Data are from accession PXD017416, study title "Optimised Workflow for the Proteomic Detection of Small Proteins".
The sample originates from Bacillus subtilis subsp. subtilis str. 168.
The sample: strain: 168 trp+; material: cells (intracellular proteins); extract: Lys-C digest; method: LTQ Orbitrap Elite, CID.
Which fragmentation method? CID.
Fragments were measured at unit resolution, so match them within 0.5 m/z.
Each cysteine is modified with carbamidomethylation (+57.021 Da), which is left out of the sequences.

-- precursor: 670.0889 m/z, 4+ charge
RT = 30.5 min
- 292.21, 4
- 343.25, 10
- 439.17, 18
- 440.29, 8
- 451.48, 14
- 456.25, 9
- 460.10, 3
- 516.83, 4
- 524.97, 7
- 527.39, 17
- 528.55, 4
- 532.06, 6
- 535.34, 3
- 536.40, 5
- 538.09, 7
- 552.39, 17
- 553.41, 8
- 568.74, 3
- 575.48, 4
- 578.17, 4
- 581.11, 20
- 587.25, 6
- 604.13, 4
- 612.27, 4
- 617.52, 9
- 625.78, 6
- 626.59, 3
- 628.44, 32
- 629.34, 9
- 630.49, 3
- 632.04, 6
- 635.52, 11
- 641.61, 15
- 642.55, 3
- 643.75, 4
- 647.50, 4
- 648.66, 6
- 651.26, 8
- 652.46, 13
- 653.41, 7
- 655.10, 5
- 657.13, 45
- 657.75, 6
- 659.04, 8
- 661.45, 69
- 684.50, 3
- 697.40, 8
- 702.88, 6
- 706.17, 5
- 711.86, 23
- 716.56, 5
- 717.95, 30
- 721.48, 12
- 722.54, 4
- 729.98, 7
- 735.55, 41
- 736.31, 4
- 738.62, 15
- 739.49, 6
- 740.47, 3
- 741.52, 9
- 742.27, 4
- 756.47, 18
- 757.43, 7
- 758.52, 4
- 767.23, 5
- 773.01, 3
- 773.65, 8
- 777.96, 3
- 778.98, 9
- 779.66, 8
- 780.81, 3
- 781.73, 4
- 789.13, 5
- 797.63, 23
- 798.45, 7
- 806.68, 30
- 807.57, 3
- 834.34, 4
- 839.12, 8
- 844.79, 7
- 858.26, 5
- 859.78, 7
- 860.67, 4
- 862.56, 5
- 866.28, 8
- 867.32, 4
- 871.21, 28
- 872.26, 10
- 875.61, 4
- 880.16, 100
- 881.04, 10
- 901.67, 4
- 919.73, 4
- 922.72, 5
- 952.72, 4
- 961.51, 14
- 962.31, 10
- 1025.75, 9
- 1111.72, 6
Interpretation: QSLRYGENPHQEATFYQTALPVK [secure, 99%]
Mods: none
Molecular formula: C120H181N33O37
Calculated mass: 2676.3296 Da
Precursor error: -1.2 ppm
Bonds covered: 8 of 22
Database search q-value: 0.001
Protein match: Bifunctional purine biosynthesis protein PurH (purH, P12048)
Location: 211-233
Order not shown by the fragments: Q1-E7, N8-T14, P21-K23
Fragment ions: {"880.16": "b15++", "628.44": "y6", "806.68": "b14++", "717.95": "b18+++", "871.21": "b15-H2O++", "797.63": "b14-H2O++", "756.47": "y7", "527.39": "y5", "641.61": "b16+++", "961.51": "b16++", "343.25": "y3", "1025.75": "b17++", "456.25": "y4", "629.34": "y6 iso1", "741.52": "b19+++", "757.43": "y7 iso1", "528.55": "y5 iso1", "834.34": "b7"}